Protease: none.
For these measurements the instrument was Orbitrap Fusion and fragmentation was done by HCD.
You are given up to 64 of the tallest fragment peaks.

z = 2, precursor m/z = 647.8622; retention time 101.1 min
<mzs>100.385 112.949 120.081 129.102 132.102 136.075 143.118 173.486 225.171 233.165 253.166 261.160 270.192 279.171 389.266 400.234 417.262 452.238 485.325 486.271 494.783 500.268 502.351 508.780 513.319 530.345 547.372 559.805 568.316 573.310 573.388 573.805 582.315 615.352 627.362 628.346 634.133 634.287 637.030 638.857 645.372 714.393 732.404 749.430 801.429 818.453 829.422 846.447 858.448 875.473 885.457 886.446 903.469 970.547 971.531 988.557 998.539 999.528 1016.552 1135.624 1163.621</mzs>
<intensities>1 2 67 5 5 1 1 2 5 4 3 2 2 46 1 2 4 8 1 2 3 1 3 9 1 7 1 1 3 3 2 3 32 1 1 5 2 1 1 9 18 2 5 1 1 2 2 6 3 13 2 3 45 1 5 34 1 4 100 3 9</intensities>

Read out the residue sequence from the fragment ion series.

Since the precursor at m/z 647.8622 has charge 2+, its neutral mass is 1293.710 Da.

We read the b series from the N-terminus, starting from a proton (1.007):
b2 270.192: +269.185 = possibly L/I + R
b3 417.262: +147.070 = F
b4 530.345: +113.083 = L/I
b5 645.372: +115.027 = D
b6 732.404: +87.032 = S
b7 846.447: +114.043 = N
b8 903.469: +57.022 = G
b9 1016.552: +113.083 = L/I
b10 1163.621: +147.069 = F
Last b ion to MH+ minus water: 113.09 = L/I

Putting the steps together: (269.185 Da)FLDSNGLFL. This is not a full sequence. Mass does not tell L from I, so L stands for either.

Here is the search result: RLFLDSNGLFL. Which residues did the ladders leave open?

RL accounts for the 269.185 gap (calc. 269.185).
The whole peptide comes to 1293.708 Da, against 1293.710 measured.

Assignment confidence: very strong
Fragment annotation:
1016.552 b9
120.081 immonium F
279.171 y2
903.469 b8
988.557 a9
582.315 b10²⁺
645.372 b5
875.473 a8
508.780 b9²⁺
638.857 precursor-H2O²⁺
1163.621 b10
452.238 b8²⁺
530.345 b4
846.447 b7
628.346 b5-NH3
732.404 b6
132.102 y1
999.528 b9-NH3
417.262 b3
573.310 b10-H2O²⁺
573.805 b10-NH3²⁺
502.351 a4
253.166 b2-NH3
886.446 b8-NH3
1135.624 a10
885.457 b8-H2O
714.393 b6-H2O
400.234 b3-NH3
270.192 b2
261.160 y2-H2O
829.422 b7-NH3
818.453 a7
389.266 a3
627.362 b5-H2O
500.268 b9-NH3²⁺
998.539 b9-H2O
513.319 b4-NH3